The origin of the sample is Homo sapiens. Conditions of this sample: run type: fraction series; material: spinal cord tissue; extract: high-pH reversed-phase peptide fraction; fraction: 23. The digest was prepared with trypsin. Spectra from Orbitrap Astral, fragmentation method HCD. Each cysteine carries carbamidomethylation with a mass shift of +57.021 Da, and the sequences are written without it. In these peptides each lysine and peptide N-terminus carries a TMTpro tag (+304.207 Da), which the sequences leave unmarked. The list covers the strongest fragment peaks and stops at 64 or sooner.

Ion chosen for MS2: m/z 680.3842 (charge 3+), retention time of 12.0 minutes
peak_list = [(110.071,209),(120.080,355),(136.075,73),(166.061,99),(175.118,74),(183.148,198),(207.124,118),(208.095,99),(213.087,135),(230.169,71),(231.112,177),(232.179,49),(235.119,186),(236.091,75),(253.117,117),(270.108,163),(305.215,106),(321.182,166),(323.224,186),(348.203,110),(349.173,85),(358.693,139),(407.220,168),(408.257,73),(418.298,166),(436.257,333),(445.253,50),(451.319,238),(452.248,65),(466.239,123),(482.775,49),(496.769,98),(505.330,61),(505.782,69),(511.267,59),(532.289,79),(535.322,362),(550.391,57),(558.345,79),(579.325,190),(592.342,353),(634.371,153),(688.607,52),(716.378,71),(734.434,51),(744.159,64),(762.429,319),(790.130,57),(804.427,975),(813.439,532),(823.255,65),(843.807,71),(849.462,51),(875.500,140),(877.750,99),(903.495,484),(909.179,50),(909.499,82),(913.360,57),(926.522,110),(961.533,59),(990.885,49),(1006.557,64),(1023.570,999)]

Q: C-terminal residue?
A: R, arginine.

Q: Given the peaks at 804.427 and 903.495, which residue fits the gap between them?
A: Here the gap is 99.068, a match for valine (V) with its residue mass of 99.068.

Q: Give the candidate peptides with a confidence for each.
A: MVGPDVIPLPHIYGAR - 0.99

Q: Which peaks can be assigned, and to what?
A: imm H (110.071), imm Y (136.075), y1 (175.118), internal PH-28 (207.124), internal PD (213.087), internal PH (235.119), internal GPD (270.108), intact tag (305.215), internal LPH (348.203), y6^2+ (358.693), y7^2+ (407.220), a1 (408.257), b1 (436.257), internal PLPH (445.253), y4 (466.239), internal PHIY (511.267), b2 (535.322), y5 (579.325), b3 (592.342), y6 (716.378), b5 (804.427), y7 (813.439), a6 (875.500), b6 (903.495), y8-17 (909.499), y8 (926.522), y9-17 (1006.557), y9 (1023.570)

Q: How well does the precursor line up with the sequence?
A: m/z calculated: 680.3859. Resulting error: -2.5 ppm.